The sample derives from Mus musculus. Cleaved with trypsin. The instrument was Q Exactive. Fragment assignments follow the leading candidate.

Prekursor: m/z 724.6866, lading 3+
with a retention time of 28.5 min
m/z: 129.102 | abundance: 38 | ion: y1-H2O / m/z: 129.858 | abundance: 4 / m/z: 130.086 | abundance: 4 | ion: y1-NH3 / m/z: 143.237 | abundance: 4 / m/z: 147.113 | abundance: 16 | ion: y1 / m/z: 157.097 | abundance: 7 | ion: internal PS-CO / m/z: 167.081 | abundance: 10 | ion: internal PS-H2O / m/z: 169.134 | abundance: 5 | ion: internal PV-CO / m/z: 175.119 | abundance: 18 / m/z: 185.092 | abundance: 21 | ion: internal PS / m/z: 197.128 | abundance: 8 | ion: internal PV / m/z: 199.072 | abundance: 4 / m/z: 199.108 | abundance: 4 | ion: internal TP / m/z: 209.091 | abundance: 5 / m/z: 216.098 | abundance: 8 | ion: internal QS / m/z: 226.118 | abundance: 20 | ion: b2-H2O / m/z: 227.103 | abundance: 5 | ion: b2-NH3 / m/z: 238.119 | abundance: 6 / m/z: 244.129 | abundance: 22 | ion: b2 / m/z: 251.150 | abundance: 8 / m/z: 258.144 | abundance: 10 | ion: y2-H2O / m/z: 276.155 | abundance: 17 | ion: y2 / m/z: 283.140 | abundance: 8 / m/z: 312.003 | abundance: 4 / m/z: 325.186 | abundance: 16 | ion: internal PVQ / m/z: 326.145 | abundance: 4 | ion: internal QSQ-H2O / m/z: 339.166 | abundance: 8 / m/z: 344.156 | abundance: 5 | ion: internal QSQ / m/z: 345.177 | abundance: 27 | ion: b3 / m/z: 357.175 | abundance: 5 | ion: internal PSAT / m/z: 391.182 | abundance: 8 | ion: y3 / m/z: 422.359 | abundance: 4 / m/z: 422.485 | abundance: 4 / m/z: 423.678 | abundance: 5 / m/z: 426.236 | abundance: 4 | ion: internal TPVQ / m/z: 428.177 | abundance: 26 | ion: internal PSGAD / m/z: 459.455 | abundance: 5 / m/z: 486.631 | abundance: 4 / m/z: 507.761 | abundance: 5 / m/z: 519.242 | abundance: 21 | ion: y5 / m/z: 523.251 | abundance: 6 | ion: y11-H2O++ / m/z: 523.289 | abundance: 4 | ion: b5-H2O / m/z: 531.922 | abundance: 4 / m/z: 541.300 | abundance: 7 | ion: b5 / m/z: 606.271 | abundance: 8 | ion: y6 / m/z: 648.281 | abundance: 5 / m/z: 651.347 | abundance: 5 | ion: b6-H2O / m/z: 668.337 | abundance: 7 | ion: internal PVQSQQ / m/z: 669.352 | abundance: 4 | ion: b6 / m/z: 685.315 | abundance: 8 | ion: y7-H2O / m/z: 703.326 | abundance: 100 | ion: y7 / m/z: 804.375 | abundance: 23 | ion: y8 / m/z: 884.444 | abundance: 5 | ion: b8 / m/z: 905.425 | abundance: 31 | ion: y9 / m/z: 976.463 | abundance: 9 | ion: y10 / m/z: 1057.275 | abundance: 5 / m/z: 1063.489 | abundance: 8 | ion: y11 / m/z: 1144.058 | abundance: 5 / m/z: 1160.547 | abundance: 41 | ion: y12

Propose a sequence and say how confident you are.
{"DKTPVQSQQPSATTPSGADEK": "99%"}

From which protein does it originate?
26S proteasome non-ATPase regulatory subunit 2 (Psmd2, Q8VDM4), residues 7 to 27.

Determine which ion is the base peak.
Peak at m/z 703.326, assigned y7: the last 7 residues (PSGADEK), charge 1+.

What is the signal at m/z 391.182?
The peak at m/z 391.182 comes from y3, that is, the last 3 residues (DEK), charge 1+.